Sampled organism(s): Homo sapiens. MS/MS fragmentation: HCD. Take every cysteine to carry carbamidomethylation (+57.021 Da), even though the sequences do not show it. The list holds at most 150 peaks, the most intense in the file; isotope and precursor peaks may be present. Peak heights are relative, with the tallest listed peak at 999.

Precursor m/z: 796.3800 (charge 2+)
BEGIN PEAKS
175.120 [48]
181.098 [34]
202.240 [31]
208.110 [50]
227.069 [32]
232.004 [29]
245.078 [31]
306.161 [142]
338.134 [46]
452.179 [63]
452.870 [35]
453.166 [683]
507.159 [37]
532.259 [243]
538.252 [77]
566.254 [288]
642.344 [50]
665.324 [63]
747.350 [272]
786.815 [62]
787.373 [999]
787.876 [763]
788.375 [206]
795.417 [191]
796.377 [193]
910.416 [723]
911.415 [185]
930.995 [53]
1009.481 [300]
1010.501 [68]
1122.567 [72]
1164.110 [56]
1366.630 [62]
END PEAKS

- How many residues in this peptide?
  13 amino acid residues.

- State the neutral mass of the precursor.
  From (m/z − 1.00728) × 2 we get 1590.745 Da.

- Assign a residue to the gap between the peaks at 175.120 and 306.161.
  Between the peaks lies a gap of 131.041, matching methionine (M), for which the residue mass is 131.040.

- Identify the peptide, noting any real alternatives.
  QPEDLVYSQPEMR
Match confidence: very strong
Close rivals: none close

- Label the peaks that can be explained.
  precursor-H2O(2+) = 787.373, precursor-H2O(2+) 13C = 787.876, y7 = 910.416, b4-NH3 = 453.166, y8 = 1009.481, b5-NH3 = 566.254, y6 = 747.350, y4 = 532.259, precursor-H2O(2+) 13C2 = 788.375, precursor(2+) = 796.377, y7 13C = 911.415, y2 = 306.161, y9 = 1122.567, b4-H2O = 452.179, b6-NH3 = 665.324, y11 = 1366.630, b2-H2O = 208.110, y1 = 175.120, b3-NH3 = 338.134, internal ED-H2O = 227.069, internal ED = 245.078

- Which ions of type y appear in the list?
  y1, y2, y4, y6, y7, y8, y9 and y11.